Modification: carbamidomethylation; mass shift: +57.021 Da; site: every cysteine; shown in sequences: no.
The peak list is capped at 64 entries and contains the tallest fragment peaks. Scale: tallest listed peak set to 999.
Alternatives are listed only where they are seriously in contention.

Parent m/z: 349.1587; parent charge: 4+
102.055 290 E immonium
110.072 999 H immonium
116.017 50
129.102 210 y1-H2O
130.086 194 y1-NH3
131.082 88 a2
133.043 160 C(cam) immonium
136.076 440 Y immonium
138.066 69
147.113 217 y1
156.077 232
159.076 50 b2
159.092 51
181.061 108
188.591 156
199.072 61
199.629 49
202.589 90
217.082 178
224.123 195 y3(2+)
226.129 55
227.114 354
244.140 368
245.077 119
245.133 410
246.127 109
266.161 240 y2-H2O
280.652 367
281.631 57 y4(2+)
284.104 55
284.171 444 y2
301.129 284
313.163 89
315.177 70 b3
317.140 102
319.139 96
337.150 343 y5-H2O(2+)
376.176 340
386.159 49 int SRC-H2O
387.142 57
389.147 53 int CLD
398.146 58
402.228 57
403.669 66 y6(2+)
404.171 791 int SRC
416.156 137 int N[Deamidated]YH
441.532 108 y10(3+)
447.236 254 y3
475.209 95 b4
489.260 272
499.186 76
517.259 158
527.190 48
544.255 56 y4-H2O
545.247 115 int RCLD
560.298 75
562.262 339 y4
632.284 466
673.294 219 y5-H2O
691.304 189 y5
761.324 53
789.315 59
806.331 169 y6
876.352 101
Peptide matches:
#1 ASRCLDEN[Deamidated]YHK 99%
Modified residues: deamidation on N8
Elemental formula: C57H88N18O21S
Protein match: Homogentisate 1,2-dioxygenase (HGD, Q93099)
Location: 415-425
Measured neutral mass: 1392.606 Da
Residues the ladder does not order: none

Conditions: Organism: Homo sapiens. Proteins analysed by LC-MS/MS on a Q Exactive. Sample conditions: method: Q Exactive, LC-MS/MS. Enzyme used for proteolysis: trypsin. Fragmentation: HCD.